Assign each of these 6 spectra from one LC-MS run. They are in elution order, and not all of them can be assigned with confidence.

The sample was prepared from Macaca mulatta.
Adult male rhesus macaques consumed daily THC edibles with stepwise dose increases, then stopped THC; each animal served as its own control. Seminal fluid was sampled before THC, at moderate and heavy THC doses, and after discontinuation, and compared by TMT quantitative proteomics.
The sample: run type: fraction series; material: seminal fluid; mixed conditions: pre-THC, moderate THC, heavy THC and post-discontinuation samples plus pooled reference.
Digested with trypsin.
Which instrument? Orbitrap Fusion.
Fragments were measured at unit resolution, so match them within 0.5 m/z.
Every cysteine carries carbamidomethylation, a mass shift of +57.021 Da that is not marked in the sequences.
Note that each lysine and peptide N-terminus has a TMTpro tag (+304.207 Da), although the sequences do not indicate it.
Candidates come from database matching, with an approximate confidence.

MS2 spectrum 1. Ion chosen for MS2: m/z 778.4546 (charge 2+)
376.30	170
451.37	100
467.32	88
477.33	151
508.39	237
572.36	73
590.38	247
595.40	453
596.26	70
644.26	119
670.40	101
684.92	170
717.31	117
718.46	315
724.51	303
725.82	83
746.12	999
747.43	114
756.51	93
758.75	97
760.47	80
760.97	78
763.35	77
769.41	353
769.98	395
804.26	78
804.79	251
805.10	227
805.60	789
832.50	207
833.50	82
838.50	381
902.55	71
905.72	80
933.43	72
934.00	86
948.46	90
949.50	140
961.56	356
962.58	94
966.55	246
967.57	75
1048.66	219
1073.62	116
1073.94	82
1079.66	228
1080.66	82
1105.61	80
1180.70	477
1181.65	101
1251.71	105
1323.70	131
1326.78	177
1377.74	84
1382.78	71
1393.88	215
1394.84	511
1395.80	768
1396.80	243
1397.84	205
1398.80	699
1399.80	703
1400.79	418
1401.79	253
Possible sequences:
* ATLQNESGK | 0.99
Modified residues: only the fixed ones; Formula: C54[13C]14H116N14[15N]4O22; Monoisotopic mass: 1554.8863 Da; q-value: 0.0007; Neutral mass: 1554.895 Da; Cleavage: one end was not made by the enzyme; Order taken from the database: none
Interpreted peaks: b1 (376.30), y1 (451.37), b2 (477.33), y2 (508.39), b3-H2O (572.36), b3 (590.38), y3 (595.40), y3+i (596.26), b4 (718.46), y4 (724.51), p-H2O^2 (769.41), b5 (832.50), b5+i (833.50), y5 (838.50), y6-NH3 (949.50), b6 (961.56), b6+i (962.58), y6 (966.55), y6+i (967.57), b7 (1048.66), y7 (1079.66), y7+i (1080.66), b8 (1105.61), y8 (1180.70), y8+i (1181.65)

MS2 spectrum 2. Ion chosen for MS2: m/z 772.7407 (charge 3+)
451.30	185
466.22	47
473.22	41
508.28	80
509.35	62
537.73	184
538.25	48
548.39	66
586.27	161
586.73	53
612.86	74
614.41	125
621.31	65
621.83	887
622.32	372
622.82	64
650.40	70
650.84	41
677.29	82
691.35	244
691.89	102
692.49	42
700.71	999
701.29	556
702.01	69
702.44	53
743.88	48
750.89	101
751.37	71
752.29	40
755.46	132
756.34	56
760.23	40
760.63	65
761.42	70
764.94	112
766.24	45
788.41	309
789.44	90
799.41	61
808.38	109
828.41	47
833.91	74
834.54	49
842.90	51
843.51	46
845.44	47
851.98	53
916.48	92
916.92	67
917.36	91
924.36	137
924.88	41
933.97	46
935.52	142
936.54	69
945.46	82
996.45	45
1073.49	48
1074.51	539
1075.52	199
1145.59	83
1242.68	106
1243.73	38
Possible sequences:
* GHESTEEPPLFSSYK | 0.99
Modified residues: only the fixed ones; Formula: C92[13C]14H160N20[15N]4O33; Monoisotopic mass: 2315.1931 Da; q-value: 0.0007; Neutral mass: 2315.200 Da; Order taken from the database: G1-T5, P9-L10
Interpreted peaks: y1 (451.30), b6^2 (473.22), b7^2 (537.73), b8^2 (586.27), y2 (614.41), y8^2 (621.83), b10^2 (691.35), y3 (701.29), y10^2 (750.89), b11^2 (764.94), y4 (788.41), y4+i (789.44), b12^2 (808.38), b13^2 (851.98), b14-H2O^2 (924.36), y5 (935.52), y5+i (936.54), b6 (945.46), b7 (1074.51), b7+i (1075.52), y7 (1145.59), y8 (1242.68), y8+i (1243.73)

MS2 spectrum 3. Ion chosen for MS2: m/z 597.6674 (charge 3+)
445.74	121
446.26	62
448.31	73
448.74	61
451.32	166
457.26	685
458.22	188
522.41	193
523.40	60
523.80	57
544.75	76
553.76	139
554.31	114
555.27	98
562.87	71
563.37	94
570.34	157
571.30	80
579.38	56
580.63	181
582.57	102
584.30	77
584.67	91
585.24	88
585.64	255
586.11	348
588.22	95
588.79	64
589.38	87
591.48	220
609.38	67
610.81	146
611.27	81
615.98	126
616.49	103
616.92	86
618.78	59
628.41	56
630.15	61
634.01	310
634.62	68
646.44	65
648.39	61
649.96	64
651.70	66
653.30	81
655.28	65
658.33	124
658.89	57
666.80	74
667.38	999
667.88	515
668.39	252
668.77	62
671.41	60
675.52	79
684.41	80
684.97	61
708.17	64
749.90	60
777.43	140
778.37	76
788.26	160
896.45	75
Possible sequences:
* PFVELDTNLPANR via the M+1 peak | 0.85
* none of these | 0.15
Modified residues: only the fixed ones; Formula: C74[13C]7H129N19[15N]2O24; Monoisotopic mass: 1788.9695 Da; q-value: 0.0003; Neutral mass: 1789.980 Da (M+1 peak); Order taken from the database: P1-V3, L5-T7, P10-R13
Interpreted peaks: y4 (457.26), y4+i (458.22), b7^2 (553.76), y5 (570.34), p-H2O^3 (591.48), b8^2 (610.81), b3 (648.39), b9^2 (667.38), y6 (684.41), b4 (777.43), b4+i (778.37)

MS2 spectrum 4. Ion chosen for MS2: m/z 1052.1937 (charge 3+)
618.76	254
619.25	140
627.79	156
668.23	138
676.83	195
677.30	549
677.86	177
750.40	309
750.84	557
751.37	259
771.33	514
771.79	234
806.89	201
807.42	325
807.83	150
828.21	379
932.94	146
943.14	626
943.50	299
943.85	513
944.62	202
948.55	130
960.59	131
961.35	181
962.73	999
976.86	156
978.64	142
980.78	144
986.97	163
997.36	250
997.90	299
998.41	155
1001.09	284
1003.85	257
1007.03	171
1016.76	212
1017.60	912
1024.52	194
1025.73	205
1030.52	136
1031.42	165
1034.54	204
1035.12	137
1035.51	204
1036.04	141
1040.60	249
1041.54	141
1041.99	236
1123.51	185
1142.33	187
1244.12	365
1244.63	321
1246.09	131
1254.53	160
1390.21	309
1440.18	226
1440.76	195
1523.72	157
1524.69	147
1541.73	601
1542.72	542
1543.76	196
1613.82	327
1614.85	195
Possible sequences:
* AQ[Deamidated]GFTEDSIVFLPQTDKCMTEQ | 0.80
* none of these | 0.20
Neutral mass: 3153.559 Da
Interpreted peaks: y5 (668.23), b11^2 (750.84), y10^2 (771.33), b12^2 (807.42), y11^2 (828.21), b8-H2O (1123.51), b17^2 (1244.12), b9 (1254.53), b20^2 (1440.18), y10-H2O (1523.72), y10-H2O+i (1524.69), y10 (1541.73), y10+i (1542.72), b12 (1613.82), b12+i (1614.85)

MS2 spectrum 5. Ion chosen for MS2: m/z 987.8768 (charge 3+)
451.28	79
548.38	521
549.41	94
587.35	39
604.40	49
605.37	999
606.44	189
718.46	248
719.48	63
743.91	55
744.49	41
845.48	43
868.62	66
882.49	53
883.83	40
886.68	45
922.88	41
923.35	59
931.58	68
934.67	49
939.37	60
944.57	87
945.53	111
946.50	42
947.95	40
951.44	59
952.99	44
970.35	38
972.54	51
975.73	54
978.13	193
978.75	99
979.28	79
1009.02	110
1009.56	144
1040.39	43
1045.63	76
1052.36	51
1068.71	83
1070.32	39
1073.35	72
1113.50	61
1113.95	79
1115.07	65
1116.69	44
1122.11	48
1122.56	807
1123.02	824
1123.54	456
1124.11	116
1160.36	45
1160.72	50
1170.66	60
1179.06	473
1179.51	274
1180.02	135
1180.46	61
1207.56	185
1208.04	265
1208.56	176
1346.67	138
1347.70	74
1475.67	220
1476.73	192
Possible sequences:
* AQVEIVTDGEEPAEMIQVLGPK | 0.99
Modified residues: only the fixed ones; Formula: C118[13C]14H219N27[15N]4O42S; Monoisotopic mass: 2960.6026 Da; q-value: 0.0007; Neutral mass: 2960.609 Da; Order taken from the database: A1-I5, G9-E10, P12-I16, Q17-V18
Interpreted peaks: y1 (451.28), y2 (548.38), y2+i (549.41), y3-H2O (587.35), y3 (605.37), y3+i (606.44), y4 (718.46), y4+i (719.48), y11^2 (743.91), b5 (845.48), b6 (944.57), y6 (945.53), y6+i (946.50), b16^2 (1009.02), b7 (1045.63), b18-H2O^2 (1113.50), b18^2 (1123.02), b8 (1160.72), b19^2 (1179.06), b20^2 (1208.04), b10 (1346.67), b10+i (1347.70), b11 (1475.67), b11+i (1476.73)

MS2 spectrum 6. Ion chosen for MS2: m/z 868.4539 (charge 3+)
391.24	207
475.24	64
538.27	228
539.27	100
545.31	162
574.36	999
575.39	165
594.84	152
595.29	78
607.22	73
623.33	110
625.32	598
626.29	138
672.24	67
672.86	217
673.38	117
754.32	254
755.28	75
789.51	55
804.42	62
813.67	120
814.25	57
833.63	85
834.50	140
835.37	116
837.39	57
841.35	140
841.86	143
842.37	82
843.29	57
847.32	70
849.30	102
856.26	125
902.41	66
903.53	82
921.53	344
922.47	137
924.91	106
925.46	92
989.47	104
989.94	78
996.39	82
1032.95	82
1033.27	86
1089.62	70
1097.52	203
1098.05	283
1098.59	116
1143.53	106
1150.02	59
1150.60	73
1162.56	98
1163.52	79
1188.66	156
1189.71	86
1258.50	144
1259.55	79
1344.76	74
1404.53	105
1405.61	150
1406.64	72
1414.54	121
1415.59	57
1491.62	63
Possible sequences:
* VAVPYSPAVGVDFELESFSER via the M+1 peak | 0.99
Modified residues: only the fixed ones; Formula: C113[13C]7H181N25[15N]2O37; Monoisotopic mass: 2601.3287 Da; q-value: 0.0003; Neutral mass: 2602.340 Da (M+1 peak); Order taken from the database: V1-A2, P4-Y5, P7-A8, E14-L15, E20-R21
Interpreted peaks: y3 (391.24), b2 (475.24), y4 (538.27), y4+i (539.27), b8^2 (545.31), b3 (574.36), b3+i (575.39), b9^2 (594.84), y5-H2O (607.22), b10^2 (623.33), y5 (625.32), y5+i (626.29), b11^2 (672.86), y6 (754.32), y6+i (755.28), b13^2 (804.42), b5 (834.50), y15^2 (841.86), b6-H2O (903.53), b6 (921.53), b6+i (922.47), b15^2 (924.91), b16^2 (989.47), y8 (996.39), b17^2 (1033.27), b8 (1089.62), b18-H2O^2 (1097.52), y9 (1143.53), b19^2 (1150.02), b9 (1188.66), b9+i (1189.71), y10 (1258.50), y10+i (1259.55), b11 (1344.76), y12 (1414.54), y12+i (1415.59)